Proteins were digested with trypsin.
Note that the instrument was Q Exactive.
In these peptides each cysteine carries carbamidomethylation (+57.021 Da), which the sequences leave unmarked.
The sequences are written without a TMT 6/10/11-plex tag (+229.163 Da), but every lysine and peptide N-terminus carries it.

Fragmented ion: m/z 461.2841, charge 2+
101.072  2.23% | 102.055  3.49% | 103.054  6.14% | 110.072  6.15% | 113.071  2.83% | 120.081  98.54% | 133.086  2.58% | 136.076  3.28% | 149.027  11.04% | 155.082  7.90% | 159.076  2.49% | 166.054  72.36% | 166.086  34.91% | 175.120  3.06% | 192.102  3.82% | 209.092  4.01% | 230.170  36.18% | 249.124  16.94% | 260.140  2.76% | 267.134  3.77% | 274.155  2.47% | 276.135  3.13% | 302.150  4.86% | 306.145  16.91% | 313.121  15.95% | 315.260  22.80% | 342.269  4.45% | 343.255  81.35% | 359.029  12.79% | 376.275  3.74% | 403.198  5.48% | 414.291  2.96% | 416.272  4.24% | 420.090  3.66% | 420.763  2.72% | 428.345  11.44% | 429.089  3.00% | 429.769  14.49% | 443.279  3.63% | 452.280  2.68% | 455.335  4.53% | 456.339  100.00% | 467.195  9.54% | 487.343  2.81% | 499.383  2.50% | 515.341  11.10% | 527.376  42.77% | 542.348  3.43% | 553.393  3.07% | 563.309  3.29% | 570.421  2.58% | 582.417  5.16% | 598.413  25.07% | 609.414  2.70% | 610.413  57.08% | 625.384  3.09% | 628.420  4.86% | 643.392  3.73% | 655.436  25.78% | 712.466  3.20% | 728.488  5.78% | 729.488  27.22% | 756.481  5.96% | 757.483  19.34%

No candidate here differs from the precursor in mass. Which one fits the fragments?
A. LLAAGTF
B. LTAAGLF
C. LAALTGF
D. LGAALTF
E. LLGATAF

Option A, LLAAGTF.

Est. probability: 0.98
Fragment assignments: 120.081: imm(F) | 159.076: int. GT | 166.086: y(1) | 230.170: whole tag | 249.124: y(2)-H2O | 267.134: y(2) | 306.145: y(3)-H2O | 315.260: a(1) | 343.255: b(1) | 428.345: a(2) | 452.280: prec-H2O++ | 456.339: b(2) | 499.383: a(3) | 527.376: b(3) | 570.421: a(4) | 598.413: b(4) | 655.436: b(5) | 728.488: a(6) | 756.481: b(6)